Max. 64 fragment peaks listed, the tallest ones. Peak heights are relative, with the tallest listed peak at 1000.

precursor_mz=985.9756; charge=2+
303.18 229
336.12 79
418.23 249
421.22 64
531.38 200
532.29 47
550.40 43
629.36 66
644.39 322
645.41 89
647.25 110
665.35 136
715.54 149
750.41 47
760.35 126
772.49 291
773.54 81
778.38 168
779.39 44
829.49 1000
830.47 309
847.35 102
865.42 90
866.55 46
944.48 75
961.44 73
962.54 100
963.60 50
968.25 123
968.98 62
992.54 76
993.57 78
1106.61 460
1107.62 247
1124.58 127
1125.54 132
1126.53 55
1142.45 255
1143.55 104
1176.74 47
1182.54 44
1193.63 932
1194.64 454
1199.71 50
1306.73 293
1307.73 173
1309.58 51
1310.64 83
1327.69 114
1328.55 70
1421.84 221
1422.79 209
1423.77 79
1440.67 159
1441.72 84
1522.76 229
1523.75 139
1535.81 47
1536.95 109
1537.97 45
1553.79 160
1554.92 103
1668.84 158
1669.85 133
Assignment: YGDITDLSNYGGALIDQR
Match confidence: very high, 99%
PTMs: none
Precursor mass error: -0.8 ppm
Bonds covered: 14 of 17
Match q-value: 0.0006
Neutral mass: 1969.937 Da
Fragment annotation:
303.18 229 = y2
336.12 79 = b3
418.23 249 = y3
421.22 64 = a4
531.38 200 = y4
532.29 47 = ?
550.40 43 = b5
629.36 66 = ?
644.39 322 = y5
645.41 89 = y5 isotope
647.25 110 = b6-H2O
665.35 136 = b6
715.54 149 = y6
750.41 47 = a7
760.35 126 = b7-H2O
772.49 291 = y7
773.54 81 = y7 isotope
778.38 168 = b7
779.39 44 = b7 isotope
829.49 1000 = y8
830.47 309 = y8 isotope
847.35 102 = b8-H2O
865.42 90 = b8
866.55 46 = b8 isotope
944.48 75 = ?
961.44 73 = b9-H2O
962.54 100 = b9-NH3
963.60 50 = b9-NH3 isotope
968.25 123 = ?
968.98 62 = ?
992.54 76 = y9
993.57 78 = ?
1106.61 460 = y10
1107.62 247 = y10 isotope
1124.58 127 = b10-H2O
1125.54 132 = b10-NH3
1126.53 55 = b10-NH3 isotope
1142.45 255 = b10
1143.55 104 = b10 isotope
1176.74 47 = y11-NH3
1182.54 44 = b11-NH3
1193.63 932 = y11
1194.64 454 = y11 isotope
1199.71 50 = b11
1306.73 293 = y12
1307.73 173 = y12 isotope
1309.58 51 = b13-H2O
1310.64 83 = b13-NH3
1327.69 114 = b13
1328.55 70 = b13 isotope
1421.84 221 = y13
1422.79 209 = y13 isotope
1423.77 79 = ?
1440.67 159 = b14
1441.72 84 = b14 isotope
1522.76 229 = y14
1523.75 139 = y14 isotope
1535.81 47 = b15-H2O
1536.95 109 = ?
1537.97 45 = ?
1553.79 160 = b15
1554.92 103 = b15 isotope
1668.84 158 = b16
1669.85 133 = b16 isotope

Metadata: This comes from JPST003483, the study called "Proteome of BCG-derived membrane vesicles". Sample source (organism): Mycobacterium tuberculosis variant bovis BCG. Conditions of this sample: strain: BCG; material: membrane vesicles; extract: SDS-PAGE in-gel tryptic digest. Cleavage enzyme: trypsin. Tandem mass spectra were obtained on LTQ Orbitrap Velos Pro. Fragment tolerance: 0.5 m/z.